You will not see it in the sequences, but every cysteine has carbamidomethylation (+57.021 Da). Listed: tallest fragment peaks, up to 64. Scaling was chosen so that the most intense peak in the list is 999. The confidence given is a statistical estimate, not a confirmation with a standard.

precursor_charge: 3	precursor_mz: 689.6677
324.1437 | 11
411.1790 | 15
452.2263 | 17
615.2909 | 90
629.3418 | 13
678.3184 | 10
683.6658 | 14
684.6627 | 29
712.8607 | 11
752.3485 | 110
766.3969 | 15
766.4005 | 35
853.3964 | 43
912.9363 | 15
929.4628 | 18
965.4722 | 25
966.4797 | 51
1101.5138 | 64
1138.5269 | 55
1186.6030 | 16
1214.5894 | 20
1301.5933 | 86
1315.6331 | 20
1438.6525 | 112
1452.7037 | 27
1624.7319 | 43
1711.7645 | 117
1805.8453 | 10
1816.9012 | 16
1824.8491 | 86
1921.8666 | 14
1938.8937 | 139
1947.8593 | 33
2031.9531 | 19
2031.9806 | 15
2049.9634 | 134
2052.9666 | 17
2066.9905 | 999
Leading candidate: KNISWHYGDLTHYYNR [99%]
PTMs: none | Elemental formula: C95H131N27O26 | Calculated monoisotopic mass: 2065.9759 Da | Intensity explained: 86% | Bonds covered: 12 of 15 | Protein match: T9SS C-terminal target domain-containing protein (D1632_11065, A0A3M7LF51) | Taxon: Chryseobacterium nematophagum | Measured neutral mass: 2065.981 Da
Ions assigned: 324.1437 (internal WH), 411.1790 (internal SWH), 452.2263 (y3), 615.2909 (y4), 629.3418 (b5), 683.6658 (prec-H2O+++), 752.3485 (y5), 766.4005 (b6), 853.3964 (y6), 912.9363 (y14++), 929.4628 (b7), 966.4797 (y7), 1101.5138 (b9), 1138.5269 (y9), 1186.6030 (a10), 1214.5894 (b10), 1301.5933 (y10), 1438.6525 (y11), 1452.7037 (b12), 1624.7319 (y12), 1711.7645 (y13), 1824.8491 (y14), 1921.8666 (y15-NH3), 1938.8937 (y15), 2066.9905 (prec)

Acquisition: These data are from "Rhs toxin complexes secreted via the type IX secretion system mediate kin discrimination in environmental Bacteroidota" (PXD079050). The sample analysed here came from Chryseobacterium nematophagum. The protease here was trypsin. Acquisition instrument: timsTOF HT.